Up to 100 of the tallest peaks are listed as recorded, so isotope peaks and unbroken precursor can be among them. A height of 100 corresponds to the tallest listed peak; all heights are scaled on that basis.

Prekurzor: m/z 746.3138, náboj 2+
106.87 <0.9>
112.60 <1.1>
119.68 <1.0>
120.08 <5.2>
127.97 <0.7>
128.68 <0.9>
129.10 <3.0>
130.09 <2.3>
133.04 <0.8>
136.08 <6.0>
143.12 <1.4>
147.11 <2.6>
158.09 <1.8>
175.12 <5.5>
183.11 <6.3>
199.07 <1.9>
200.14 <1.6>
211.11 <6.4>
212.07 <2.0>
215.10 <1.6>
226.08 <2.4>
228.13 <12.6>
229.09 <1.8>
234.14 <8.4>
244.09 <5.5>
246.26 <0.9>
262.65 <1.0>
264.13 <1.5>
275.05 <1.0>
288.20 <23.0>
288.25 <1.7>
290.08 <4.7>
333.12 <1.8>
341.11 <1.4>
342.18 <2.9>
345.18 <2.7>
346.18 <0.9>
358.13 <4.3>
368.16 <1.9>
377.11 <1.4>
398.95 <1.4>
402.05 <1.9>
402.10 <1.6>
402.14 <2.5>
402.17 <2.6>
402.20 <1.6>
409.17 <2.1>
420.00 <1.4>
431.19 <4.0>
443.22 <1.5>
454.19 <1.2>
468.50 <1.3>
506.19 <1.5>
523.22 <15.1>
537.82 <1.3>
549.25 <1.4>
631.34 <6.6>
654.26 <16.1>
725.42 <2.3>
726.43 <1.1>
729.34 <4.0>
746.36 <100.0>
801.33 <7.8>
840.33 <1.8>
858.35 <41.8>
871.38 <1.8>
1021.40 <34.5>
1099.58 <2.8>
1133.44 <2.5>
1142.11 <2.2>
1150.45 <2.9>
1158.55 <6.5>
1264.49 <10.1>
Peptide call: LNNEYGFMC(cam)ESK
Posterior probability: 0.99
Modifications: carbamidomethylation on C9; Formula: C63H94N16O22S2; Monoisotopic mass: 1490.6170 Da; Backbone bonds with an ion: 9 of 11; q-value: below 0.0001; Source protein: Usp domain-containing protein (A0A5K4FGW4); Position in protein: 79-90; Observed mass: 1490.613 Da; Residues the ladder does not order: L1-N2, C9-E10
Explained peaks: {"120.08": "imm(F)", "129.10": "y1-18", "130.09": "y1-17", "133.04": "imm(C(cam))", "136.08": "imm(Y)", "147.11": "y1", "200.14": "a2", "211.11": "b2-17", "226.08": "int. NE-18", "228.13": "b2", "229.09": "int. NN", "234.14": "y2", "244.09": "int. NE", "290.08": "int. C(cam)E", "342.18": "b3", "345.18": "y3-18", "346.18": "y3-18 iso1", "358.13": "int. NNE", "368.16": "int. YGF", "377.11": "int. C(cam)ES", "454.19": "b4-17", "506.19": "y4-17", "523.22": "y4", "654.26": "y5", "801.33": "y6", "840.33": "y7-18", "858.35": "y7", "1021.40": "y8", "1150.45": "y9", "1264.49": "y10"}

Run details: The sample was prepared from Schistosoma mansoni. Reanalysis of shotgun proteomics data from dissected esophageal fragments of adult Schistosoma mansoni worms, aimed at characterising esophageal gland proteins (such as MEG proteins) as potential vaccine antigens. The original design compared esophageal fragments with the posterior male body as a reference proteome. Sample details: material: esophageal fragment of adult worm; time: adult, 45 days after mouse infection. Protein cleavage by trypsin. Acquisition was done on Q Exactive HF.